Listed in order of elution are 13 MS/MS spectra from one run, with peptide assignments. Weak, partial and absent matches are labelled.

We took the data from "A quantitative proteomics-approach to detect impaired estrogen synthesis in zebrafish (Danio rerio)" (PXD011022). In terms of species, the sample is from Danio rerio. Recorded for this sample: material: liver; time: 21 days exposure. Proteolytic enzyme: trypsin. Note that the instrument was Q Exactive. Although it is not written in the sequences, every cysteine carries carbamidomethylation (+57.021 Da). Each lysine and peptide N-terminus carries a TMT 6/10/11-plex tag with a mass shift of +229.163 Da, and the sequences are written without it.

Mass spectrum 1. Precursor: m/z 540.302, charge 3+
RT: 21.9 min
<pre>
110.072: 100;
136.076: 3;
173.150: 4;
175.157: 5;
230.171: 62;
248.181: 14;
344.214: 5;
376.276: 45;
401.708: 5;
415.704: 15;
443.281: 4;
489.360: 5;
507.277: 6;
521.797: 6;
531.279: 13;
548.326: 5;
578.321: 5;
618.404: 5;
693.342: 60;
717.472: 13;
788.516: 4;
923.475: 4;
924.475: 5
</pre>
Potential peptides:
1. NYADHAVELK isolated at M+1 99%
Matched intensity: 83%
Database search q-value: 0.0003
Protein match: Oxaloacetate tautomerase FAHD1, mitochondrial (fahd1, Q504E5)
Organism: Danio rerio
Residues whose order the peaks leave open: none
Ion assignments: Imm-H at 110.072, Imm-Y at 136.076, intact tag at 230.171, b1+ at 344.214, y1+ at 376.276, b5++ at 415.704, y2+ at 489.360, b2+ at 507.277, b3+ at 578.321, y3+ at 618.404, b4+ at 693.342, y4+ at 717.472, y5+ at 788.516

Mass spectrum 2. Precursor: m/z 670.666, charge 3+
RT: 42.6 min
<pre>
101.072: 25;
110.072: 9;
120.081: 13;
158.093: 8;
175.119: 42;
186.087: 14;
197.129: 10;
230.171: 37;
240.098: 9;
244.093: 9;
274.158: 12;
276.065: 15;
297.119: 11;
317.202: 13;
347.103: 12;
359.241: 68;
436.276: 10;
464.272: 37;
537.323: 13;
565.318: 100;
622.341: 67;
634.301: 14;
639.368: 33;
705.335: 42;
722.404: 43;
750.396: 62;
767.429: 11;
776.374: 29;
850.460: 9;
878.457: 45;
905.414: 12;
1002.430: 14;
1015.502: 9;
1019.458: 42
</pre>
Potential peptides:
1. SFTGQQINEAACDLAR 99%
Matched intensity: 88%
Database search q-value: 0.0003
Protein match: Betaine--homocysteine S-methyltransferase 1 (bhmt, Q32LQ4)
Organism: Danio rerio
Residues whose order the peaks leave open: C12-D13, L14-A15
Ion assignments: Imm-Q at 101.072, Imm-F at 120.081, y1-NH3+ at 158.093, y1+ at 175.119, int(GQ) at 186.087, intact tag at 230.171, int(NE) at 244.093, int(CD) at 276.065, b1+ at 317.202, int(ACD) at 347.103, y3+ at 359.241, a2+ at 436.276, b2+ at 464.272, a3+ at 537.323, b3+ at 565.318, b4+ at 622.341, y5+ at 634.301, y6+ at 705.335, a5+ at 722.404, b5+ at 750.396, y7+ at 776.374, a6+ at 850.460, b6+ at 878.457, y8+ at 905.414, y9-NH3+ at 1002.430, y9+ at 1019.458

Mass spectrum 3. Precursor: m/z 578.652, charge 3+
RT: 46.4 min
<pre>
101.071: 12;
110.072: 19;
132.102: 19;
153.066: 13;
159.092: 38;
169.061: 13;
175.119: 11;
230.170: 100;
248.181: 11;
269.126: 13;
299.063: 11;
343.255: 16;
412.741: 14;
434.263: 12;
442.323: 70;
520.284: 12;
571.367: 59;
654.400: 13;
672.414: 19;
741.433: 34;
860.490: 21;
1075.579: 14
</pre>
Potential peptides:
1. LVETSTASGAQGTAVL 90%
Matched intensity: 69%
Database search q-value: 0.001
Protein match: Gastrotropin (fabp6, Q6IMW5)
Organism: Danio rerio
Residues whose order the peaks leave open: S5-T6, A7-G9, A10-V15
Ion assignments: Imm-Q at 101.071, y1+ at 132.102, intact tag at 230.170, b1+ at 343.255, b2+ at 442.323, b3+ at 571.367, b4-H2O+ at 654.400, b4+ at 672.414, b5-H2O+ at 741.433, b6+ at 860.490, b9+ at 1075.579

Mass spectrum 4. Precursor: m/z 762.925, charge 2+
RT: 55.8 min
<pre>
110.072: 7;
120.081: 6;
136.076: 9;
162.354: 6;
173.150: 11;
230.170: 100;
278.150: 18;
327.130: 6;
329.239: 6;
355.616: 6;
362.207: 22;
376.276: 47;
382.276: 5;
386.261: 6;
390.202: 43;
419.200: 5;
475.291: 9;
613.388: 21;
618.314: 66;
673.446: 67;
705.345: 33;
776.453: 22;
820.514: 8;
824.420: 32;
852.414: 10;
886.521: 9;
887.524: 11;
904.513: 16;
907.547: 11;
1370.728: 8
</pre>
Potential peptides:
1. CLDSFPSLK 99%
Matched intensity: 72%
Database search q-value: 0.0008
Residues whose order the peaks leave open: L2-D3, P6-L8
Ion assignments: Imm-F at 120.081, intact tag at 230.170, a1+ at 362.207, y1+ at 376.276, b1+ at 390.202, a2+ at 475.291, b3+ at 618.314, y4+ at 673.446, b4+ at 705.345, y5+ at 820.514, a5+ at 824.420, b5+ at 852.414, y6+ at 907.547

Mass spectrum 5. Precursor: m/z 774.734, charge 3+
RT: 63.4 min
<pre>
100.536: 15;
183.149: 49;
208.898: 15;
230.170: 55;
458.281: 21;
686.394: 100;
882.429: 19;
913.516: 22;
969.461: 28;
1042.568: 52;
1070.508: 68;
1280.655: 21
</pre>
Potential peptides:
1. EVIDLGGEPITSSEYTGIGR 90%
Matched intensity: 83%
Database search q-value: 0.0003
Protein match: Alpha-amylase (amy2a, Q6P5J0)
Organism: Danio rerio
Residues whose order the peaks leave open: E1-V2, I3-D4, L5-G7, P9-I10, S13-R20
Ion assignments: intact tag at 230.170, b2+ at 458.281, b4+ at 686.394, y8+ at 882.429, b7+ at 913.516, y9+ at 969.461, b8+ at 1042.568, y10+ at 1070.508, y12+ at 1280.655

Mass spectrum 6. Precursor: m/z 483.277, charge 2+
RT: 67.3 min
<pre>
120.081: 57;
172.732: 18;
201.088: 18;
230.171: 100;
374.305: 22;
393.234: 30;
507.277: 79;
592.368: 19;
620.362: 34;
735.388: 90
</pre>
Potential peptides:
1. YGGLDVL 98%
Matched intensity: 76%
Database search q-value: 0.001
Residues whose order the peaks leave open: V6-L7
Ion assignments: intact tag at 230.171, b1+ at 393.234, b3+ at 507.277, a4+ at 592.368, b4+ at 620.362, b5+ at 735.388

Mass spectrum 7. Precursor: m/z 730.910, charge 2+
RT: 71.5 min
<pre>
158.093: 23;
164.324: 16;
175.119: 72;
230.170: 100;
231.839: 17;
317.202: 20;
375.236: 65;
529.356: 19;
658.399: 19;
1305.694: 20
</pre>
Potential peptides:
1. SVLEAELDSIR 99%
Matched intensity: 86%
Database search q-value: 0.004
Protein match: 2-amino-3-ketobutyrate coenzyme A ligase, mitochondrial (gcat, Q6NWC4)
Organism: Danio rerio
Residues whose order the peaks leave open: V2-L3, A5-D8, S9-I10
Ion assignments: y1-NH3+ at 158.093, y1+ at 175.119, intact tag at 230.170, b1+ at 317.202, y3+ at 375.236, b3+ at 529.356, b4+ at 658.399

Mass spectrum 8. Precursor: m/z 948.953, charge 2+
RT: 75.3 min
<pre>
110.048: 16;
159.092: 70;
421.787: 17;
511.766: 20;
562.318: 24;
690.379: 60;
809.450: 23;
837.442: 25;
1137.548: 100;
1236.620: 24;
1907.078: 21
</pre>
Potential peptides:
1. FGQAGFNADVQEAWQ 90%
Matched intensity: 82%
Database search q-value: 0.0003
Protein match: Hemoglobin subunit beta-1 (ba1, Q90486)
Organism: Danio rerio
Residues whose order the peaks leave open: F1-Q3, A4-G5, N7-D9, Q11-Q15
Ion assignments: Imm-W at 159.092, b3+ at 562.318, b5+ at 690.379, a6+ at 809.450, b6+ at 837.442, b9+ at 1137.548, b10+ at 1236.620

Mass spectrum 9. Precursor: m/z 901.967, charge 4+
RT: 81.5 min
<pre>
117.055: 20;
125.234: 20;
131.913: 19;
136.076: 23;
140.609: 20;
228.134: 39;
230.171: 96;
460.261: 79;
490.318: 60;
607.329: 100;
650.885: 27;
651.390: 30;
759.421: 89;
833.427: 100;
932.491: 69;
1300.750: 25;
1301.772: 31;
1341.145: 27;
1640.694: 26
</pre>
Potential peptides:
1. TEFPEVSEDCLYLNIYTPSKPGDNK isolated at M+1 90%
Matched intensity: 79%
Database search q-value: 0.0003
Protein match: Uncharacterized protein ces2b (ces2b, A0A8M9PZ17)
Organism: Danio rerio
Residues whose order the peaks leave open: T1-E2, P4-E5, S7-T17, P18-K20, P21-D23, N24-K25
Ion assignments: Imm-Y at 136.076, int(LN) at 228.134, intact tag at 230.171, b2+ at 460.261, y2+ at 490.318, b3+ at 607.329, y8++ at 650.885, y8++ iso1 at 651.390, y5+ at 759.421, b5+ at 833.427, b6+ at 932.491

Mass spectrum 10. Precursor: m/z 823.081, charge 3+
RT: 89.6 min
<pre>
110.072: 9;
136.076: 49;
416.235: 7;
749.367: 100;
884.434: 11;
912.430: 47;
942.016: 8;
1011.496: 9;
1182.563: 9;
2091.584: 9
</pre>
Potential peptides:
1. GEFADYVGNLGIGNNTHVVVY 90%
Matched intensity: 93%
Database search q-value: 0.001
Protein match: Sulfurtransferase (mpst, A4QP04)
Organism: Danio rerio
Residues whose order the peaks leave open: G1-E2, F3-D5, G8-N9, L10-Y21
Ion assignments: Imm-H at 110.072, Imm-Y at 136.076, b2+ at 416.235, b5+ at 749.367, a6+ at 884.434, b6+ at 912.430, b7+ at 1011.496, b9+ at 1182.563

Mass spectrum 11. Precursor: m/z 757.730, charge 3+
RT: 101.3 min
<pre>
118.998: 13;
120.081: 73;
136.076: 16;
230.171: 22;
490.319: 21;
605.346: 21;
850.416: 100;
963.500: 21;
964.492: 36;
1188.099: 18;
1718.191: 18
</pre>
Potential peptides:
1. NLYDDLVFETNLDNK 90%
Matched intensity: 86%
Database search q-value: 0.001
Protein match: Apolipoprotein Bb, tandem duplicate 1 isoform X1 (apobb.1, A0A8M2B7H0)
Organism: Danio rerio
Residues whose order the peaks leave open: L2-D5, V7-L12, N14-K15
Ion assignments: Imm-F at 120.081, Imm-Y at 136.076, intact tag at 230.171, y2+ at 490.319, y3+ at 605.346, b5+ at 850.416, b6+ at 963.500, y14++ at 964.492

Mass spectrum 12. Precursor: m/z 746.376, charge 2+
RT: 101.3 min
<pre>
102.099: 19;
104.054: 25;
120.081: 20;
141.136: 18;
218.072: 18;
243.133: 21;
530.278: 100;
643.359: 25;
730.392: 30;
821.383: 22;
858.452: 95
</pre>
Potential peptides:
1. GQDLSQIMEEI 80%
2. none of these 20%
Ion assignments: Imm-M at 104.054, y2-H2O+ at 243.133, b3+ at 530.278, b4+ at 643.359, b5+ at 730.392, b6+ at 858.452

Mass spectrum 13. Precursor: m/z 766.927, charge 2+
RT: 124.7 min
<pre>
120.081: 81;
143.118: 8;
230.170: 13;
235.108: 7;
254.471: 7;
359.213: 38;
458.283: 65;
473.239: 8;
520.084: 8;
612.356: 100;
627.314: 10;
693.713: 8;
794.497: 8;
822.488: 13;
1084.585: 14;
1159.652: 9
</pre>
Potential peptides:
1. EVPGPLFDFGLL 90%
Matched intensity: 88%
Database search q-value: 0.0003
Protein match: malate synthase (ugl, A0A0R4IAX5)
Organism: Danio rerio
Residues whose order the peaks leave open: P3-G4, P5-L6, F7-D8, F9-L12
Ion assignments: Imm-F at 120.081, intact tag at 230.170, b1+ at 359.213, b2+ at 458.283, int(PLFD) at 473.239, b4+ at 612.356, int(PGPLFD) at 627.314, a6+ at 794.497, b6+ at 822.488, b8+ at 1084.585